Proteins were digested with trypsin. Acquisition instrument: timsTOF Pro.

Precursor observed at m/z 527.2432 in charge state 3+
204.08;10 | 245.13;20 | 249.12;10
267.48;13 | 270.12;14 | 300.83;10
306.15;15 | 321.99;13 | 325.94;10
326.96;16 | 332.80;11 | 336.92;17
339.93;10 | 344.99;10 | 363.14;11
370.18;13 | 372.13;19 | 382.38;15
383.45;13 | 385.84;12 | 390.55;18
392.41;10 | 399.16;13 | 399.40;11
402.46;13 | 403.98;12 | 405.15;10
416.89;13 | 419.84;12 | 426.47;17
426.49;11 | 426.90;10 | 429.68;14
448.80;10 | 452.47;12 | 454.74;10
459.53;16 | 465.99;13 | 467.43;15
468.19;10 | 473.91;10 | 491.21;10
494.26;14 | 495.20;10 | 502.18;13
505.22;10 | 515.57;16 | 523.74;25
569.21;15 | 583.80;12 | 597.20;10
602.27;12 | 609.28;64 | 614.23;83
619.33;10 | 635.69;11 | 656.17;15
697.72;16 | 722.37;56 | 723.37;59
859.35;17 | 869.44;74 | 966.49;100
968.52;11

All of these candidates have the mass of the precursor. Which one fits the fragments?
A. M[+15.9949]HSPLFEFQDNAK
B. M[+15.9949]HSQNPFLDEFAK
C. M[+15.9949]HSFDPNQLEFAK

Answer: B (M[+15.9949]HSQNPFLDEFAK). Ion types: b and y; matched: 1 for A, 8 for B and 2 for C.

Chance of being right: 99%
Marked peaks: 372.13 b3 | 429.68 b7 2+ | 494.26 y4 | 597.20 b5-NH3 | 609.28 y5 | 614.23 b5 | 722.37 y6 | 869.44 y7 | 966.49 y8